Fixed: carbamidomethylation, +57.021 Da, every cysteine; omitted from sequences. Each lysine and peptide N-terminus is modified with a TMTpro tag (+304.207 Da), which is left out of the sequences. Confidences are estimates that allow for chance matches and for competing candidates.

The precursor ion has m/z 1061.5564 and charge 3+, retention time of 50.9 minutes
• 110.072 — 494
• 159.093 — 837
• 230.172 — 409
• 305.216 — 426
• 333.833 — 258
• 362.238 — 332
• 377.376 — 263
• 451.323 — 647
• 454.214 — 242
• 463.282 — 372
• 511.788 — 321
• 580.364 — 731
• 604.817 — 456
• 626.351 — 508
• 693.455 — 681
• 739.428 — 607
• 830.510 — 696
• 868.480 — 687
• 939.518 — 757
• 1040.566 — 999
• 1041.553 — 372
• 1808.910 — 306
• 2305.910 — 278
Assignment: GTYLEATWEEQLLEQQEHLEK [0.99]
PTMs: only the fixed ones; Calculated mass: 3181.6429 Da; Explained intensity: 70%; Backbone bonds with an ion: 10 of 20; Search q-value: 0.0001; From protein: Dixin (Dixdc1, Q80Y83); Residues: 299-319; Protein's organism: Mus musculus; Order taken from the database: L4-E5, W8-E17
Fragment matches:
| m/z | ion |
|---|---|
| 451.323 | y_1 |
| 580.364 | y_2 |
| 693.455 | y_3 |
| 830.510 | y_4 |
| 362.238 | b_1 |
| 463.282 | b_2 |
| 626.351 | b_3 |
| 868.480 | b_5 |
| 939.518 | b_6 |
| 1040.566 | b_7 |
| 110.072 | imm(H) |
| 159.093 | imm(W) |
| 305.216 | intact tag |

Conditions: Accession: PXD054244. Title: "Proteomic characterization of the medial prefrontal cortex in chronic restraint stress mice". This sample is of Mus musculus origin. The peptides come from proteins digested with trypsin. The instrument in this experiment was Orbitrap Fusion Lumos.